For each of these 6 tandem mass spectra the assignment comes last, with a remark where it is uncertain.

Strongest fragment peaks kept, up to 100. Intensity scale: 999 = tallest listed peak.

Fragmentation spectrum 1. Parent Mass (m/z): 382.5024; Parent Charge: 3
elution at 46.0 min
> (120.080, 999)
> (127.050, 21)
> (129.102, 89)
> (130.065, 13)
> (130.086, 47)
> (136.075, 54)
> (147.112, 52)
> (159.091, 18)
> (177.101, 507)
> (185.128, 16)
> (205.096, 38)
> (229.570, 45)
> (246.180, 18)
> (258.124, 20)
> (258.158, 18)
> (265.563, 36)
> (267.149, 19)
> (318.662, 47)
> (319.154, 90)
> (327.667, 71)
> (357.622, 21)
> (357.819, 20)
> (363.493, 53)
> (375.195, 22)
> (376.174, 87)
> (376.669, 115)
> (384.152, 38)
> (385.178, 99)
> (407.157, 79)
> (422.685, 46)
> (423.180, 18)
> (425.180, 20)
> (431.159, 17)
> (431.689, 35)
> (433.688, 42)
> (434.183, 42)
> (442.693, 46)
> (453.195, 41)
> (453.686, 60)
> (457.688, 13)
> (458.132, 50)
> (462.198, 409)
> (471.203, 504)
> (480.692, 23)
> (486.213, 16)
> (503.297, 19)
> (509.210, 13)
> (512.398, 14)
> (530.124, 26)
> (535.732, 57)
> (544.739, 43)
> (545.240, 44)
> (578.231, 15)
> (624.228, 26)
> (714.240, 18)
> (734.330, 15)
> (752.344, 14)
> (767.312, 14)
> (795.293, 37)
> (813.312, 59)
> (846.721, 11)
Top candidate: GFGDDIAWVK and a calcium ion in place of two protons (+37.947 Da), position not fixed by the fragments
How sure: 0.90
Labelled peaks: immonium F at 120.080 | a2 at 177.101 | y8++ at 471.203 | y8-H2O++ at 462.198 | y6-NH3++ at 376.669 | y6++ at 385.178 | y1-H2O at 129.102 | y6-H2O++ at 376.174 | y9-H2O++ at 535.732 | y9+++ at 363.493 | y1 at 147.112 | y1-NH3 at 130.086 | y7++ at 442.693 | y9++ 13C at 545.240 | y9++ at 544.739 | y7-NH3++ at 434.183 | y7-H2O++ at 433.688 | b2 at 205.096 | b5 at 530.124 | internal-AW at 258.124 | y4 at 503.297 | immonium W at 159.091 | b7 at 714.240 | y2 at 246.180 | internal-IA at 185.128

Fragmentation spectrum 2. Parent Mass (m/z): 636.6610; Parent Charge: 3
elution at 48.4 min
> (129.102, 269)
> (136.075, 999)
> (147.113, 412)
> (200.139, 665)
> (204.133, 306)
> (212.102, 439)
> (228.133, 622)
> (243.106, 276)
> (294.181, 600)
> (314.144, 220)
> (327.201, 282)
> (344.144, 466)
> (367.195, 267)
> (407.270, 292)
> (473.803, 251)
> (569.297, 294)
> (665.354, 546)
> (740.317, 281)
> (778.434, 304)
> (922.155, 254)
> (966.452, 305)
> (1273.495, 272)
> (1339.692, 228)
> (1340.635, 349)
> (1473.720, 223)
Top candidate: NLVNQADPNYLNALYGK isolated at M+1
How sure: 0.99
Labelled peaks: immonium Y at 136.075 | a2 at 200.139 | b2 at 228.133 | y6 at 665.354 | internal-PN at 212.102 | y1 at 147.113 | y2 at 204.133 | b9 at 966.452 | y7 at 778.434 | b5 at 569.297 | b3 at 327.201 | internal-NQ at 243.106 | y1-H2O at 129.102 | y3 at 367.195 | internal-NQA at 314.144

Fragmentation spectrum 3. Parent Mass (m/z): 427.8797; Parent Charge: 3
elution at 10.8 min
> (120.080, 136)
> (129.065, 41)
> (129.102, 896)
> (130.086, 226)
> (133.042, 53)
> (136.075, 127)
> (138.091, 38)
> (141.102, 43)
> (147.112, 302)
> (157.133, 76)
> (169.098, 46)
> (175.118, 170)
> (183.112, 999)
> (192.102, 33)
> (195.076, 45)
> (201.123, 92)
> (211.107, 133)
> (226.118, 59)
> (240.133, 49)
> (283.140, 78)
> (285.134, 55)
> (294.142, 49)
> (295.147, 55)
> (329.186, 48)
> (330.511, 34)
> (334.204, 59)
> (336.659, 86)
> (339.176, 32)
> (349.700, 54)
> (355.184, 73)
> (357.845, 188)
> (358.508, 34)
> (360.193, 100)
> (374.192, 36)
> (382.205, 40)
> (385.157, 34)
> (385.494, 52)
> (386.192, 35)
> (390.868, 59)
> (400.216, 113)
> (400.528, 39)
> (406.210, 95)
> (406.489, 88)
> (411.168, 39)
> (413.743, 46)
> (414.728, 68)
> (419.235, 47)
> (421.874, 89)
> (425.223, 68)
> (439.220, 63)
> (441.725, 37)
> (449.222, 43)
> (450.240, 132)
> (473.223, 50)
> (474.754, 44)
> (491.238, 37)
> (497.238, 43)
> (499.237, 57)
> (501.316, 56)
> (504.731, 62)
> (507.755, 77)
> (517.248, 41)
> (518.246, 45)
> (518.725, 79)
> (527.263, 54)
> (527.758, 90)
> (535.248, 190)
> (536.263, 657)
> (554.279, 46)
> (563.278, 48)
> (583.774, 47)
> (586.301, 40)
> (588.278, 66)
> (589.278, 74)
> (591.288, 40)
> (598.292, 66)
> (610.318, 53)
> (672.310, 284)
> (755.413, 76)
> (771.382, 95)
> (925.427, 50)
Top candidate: (pyro)-EVGDKVHEC(cam)VK
How sure: 0.70
Labelled peaks: a2 at 183.112 | y1-H2O at 129.102 | y9++ at 536.263 | y1 at 147.112 | y5 at 672.310 | y1-NH3 at 130.086 | y4 at 535.248 | y9+++ at 357.845 | b2 at 211.107 | y7++ at 450.240 | internal-VGDK at 400.216 | y6 at 771.382 | y3 at 406.210 | p-H2O+++ at 421.874 | y5++ at 336.659 | b9++ at 518.725 | y8++ at 507.755 | y10+++ at 390.868 | y8-NH3++ at 499.237 | y9-H2O++ at 527.263 | immonium C(cam) at 133.042 | b6 at 610.318 | a3 at 240.133 | y7-NH3++ at 441.725 | b7++ at 374.192 | y6++ at 386.192

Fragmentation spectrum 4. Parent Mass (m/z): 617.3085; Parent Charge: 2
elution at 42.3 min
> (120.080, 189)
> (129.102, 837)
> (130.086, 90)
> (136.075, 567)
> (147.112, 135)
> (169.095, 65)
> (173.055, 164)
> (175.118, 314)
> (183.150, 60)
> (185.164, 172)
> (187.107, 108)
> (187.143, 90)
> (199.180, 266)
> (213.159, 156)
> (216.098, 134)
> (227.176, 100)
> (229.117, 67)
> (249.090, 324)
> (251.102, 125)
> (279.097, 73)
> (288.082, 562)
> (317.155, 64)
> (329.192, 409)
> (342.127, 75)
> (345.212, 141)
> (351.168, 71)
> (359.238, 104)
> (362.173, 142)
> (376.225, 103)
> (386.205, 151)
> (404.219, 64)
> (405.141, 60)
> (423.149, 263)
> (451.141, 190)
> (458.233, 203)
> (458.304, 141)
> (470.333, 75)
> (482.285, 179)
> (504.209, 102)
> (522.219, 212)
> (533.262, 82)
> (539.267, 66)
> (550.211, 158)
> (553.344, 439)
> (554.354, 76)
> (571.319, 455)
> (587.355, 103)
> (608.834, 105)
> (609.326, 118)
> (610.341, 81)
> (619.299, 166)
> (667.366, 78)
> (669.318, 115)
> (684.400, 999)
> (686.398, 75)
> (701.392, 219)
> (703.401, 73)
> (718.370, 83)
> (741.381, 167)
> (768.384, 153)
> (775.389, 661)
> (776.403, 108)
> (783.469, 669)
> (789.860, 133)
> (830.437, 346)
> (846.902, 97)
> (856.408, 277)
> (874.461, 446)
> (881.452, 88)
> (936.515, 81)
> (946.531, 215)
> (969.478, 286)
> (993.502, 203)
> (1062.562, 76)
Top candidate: N(deam)GDYVILEGPR
How sure: 0.98
Labelled peaks: y6 at 684.400 | y7 at 783.469 | immonium Y at 136.075 | b3 at 288.082 | y5 at 571.319 | y3 at 329.192 | y1 at 175.118 | a4 at 423.149 | y8 at 946.531 | a5 at 522.219 | y4 at 458.233 | b4 at 451.141 | b2 at 173.055 | b5 at 550.211

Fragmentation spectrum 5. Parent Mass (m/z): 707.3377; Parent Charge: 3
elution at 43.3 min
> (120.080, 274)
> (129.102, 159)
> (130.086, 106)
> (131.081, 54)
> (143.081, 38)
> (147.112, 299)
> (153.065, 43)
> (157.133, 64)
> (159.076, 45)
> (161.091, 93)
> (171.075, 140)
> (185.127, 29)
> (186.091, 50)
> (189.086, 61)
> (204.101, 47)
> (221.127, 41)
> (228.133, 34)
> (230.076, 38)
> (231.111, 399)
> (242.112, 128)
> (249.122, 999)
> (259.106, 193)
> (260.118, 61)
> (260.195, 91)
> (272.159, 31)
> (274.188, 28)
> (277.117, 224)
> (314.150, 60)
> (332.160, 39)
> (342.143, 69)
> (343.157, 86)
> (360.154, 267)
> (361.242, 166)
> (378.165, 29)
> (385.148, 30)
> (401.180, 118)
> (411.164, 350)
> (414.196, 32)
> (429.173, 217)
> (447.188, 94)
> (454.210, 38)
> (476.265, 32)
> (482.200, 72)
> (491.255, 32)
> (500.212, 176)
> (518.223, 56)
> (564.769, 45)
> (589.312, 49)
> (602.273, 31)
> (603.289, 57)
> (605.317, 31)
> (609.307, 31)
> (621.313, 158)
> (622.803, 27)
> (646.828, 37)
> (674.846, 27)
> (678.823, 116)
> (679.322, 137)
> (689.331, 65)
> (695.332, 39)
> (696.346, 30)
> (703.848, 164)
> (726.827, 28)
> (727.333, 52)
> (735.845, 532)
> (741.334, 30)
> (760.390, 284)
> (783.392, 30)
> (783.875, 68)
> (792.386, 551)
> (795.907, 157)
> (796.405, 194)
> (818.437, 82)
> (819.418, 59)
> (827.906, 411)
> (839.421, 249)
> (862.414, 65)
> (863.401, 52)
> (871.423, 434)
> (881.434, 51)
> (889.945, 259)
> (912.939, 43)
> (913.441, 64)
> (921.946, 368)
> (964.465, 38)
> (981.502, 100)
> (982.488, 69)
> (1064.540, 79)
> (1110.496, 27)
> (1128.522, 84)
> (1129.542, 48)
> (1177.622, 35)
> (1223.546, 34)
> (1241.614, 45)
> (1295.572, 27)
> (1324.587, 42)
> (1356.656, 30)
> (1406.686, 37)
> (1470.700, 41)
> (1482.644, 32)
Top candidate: EFTSALNDLM(ox)YGREDTLK isolated at M+1
How sure: 0.99
Labelled peaks: a2 at 249.122 | y13++ at 792.386 | y12++ at 735.845 | y15++ at 871.423 | y14++ at 827.906 | y16++ at 921.946 | y1 at 147.112 | y13-CH4SO++ at 760.390 | immonium F at 120.080 | b3-H2O at 360.154 | y16-CH4SO++ at 889.945 | y15-CH4SO++ at 839.421 | b2 at 277.117 | y14-CH4SO++ 13C at 796.405 | b2-H2O at 259.106 | y3 at 361.242 | y12-CH4SO++ at 703.848 | y1-H2O at 129.102 | y10++ at 621.313 | y14-CH4SO++ at 795.907 | internal-TS-H2O at 171.075 | y11++ 13C at 679.322 | y11++ at 678.823 | y1-NH3 at 130.086 | y8 at 981.502 | b4-H2O at 447.188 | internal-TS-CO at 161.091 | y2 at 260.195 | internal-LND at 343.157 | y9 at 1128.522 | y7 at 818.437 | y9-CH4SO at 1064.540 | y13-NH3++ at 783.875 | y15-H2O++ at 862.414 | y16-NH3++ at 913.441 | internal-AL-CO at 157.133 | internal-TS at 189.086 | b5-H2O at 518.223 | internal-SA-CO at 131.081 | y12-NH3++ at 727.333 | y10-CH4SO++ at 589.312 | y10 at 1241.614 | internal-SA at 159.076 | y9++ at 564.769 | y16-H2O++ at 912.939 | y12 at 1470.700 | y8-NH3 at 964.465 | internal-ND at 230.076 | y11-CH4SO++ at 646.828 | y12-CH4SO at 1406.686 | y10-CH4SO at 1177.622 | internal-LN at 228.133 | y4 at 476.265 | y8++ at 491.255 | internal-ALND at 414.196 | y5 at 605.317 | internal-SAL at 272.159 | y11 at 1356.656 | y13-H2O++ at 783.392 | internal-AL at 185.127 | b3 at 378.165

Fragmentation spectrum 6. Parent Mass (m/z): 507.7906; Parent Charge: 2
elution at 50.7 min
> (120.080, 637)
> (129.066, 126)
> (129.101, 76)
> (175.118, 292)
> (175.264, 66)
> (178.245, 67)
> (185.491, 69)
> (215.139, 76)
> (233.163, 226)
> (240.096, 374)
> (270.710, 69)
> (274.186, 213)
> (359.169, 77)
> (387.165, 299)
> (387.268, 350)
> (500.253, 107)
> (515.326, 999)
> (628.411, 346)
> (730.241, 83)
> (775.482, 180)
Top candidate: (pyro)-EQFIQIVR
How sure: 0.75
Labelled peaks: y4 at 515.326 | immonium F at 120.080 | b2 at 240.096 | y3 at 387.268 | y5 at 628.411 | b3 at 387.165 | y1 at 175.118 | y2 at 274.186 | y6 at 775.482 | b4 at 500.253 | a3 at 359.169

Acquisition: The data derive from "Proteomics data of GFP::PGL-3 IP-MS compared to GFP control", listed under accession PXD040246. The sample comes from Caenorhabditis elegans. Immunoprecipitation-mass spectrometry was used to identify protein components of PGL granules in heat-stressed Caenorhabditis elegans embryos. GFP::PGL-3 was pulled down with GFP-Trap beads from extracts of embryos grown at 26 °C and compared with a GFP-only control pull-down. Experimental condition: material: embryos; treatment: heat stress (26 °C); extract: GFP-Trap immunoprecipitation. The digestion used trypsin. Measured on Orbitrap Exploris 480 (HCD).